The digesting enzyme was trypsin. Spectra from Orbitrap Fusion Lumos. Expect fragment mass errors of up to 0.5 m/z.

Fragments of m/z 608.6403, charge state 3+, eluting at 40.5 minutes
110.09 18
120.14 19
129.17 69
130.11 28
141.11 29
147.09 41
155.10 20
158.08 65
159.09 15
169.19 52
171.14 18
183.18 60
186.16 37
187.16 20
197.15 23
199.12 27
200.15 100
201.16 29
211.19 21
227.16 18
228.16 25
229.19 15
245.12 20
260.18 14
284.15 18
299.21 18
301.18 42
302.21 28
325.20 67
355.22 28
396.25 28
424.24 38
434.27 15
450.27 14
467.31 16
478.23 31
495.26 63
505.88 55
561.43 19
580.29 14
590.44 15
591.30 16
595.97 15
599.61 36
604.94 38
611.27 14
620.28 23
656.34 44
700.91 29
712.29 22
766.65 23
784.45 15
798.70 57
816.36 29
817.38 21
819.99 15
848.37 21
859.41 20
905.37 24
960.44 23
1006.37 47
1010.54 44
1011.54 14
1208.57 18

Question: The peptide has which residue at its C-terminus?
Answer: Lysine [K].

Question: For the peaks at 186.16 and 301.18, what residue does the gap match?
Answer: The gap amounts to 115.02; the matching residue is aspartate (D) at residue mass 115.03.

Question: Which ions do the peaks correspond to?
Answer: y1 +K at 147.09; y2 +L at 260.18; y6 at 656.34; y7 +K at 784.45; y9 +PE at 1010.54; y9++ at 505.88; y11 +PT at 1208.57; y11++ at 604.94; y15++ at 819.99; b2 +NA at 186.16; b3 +D at 301.18; y1-H2O at 129.17; y3-H2O at 355.22; y11-H2O++ at 595.97; b3-NH3 at 284.15; a2 at 158.08; y9 isotope at 1011.54

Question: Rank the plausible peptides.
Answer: NADEGEPTPEKPGEILK (0.99)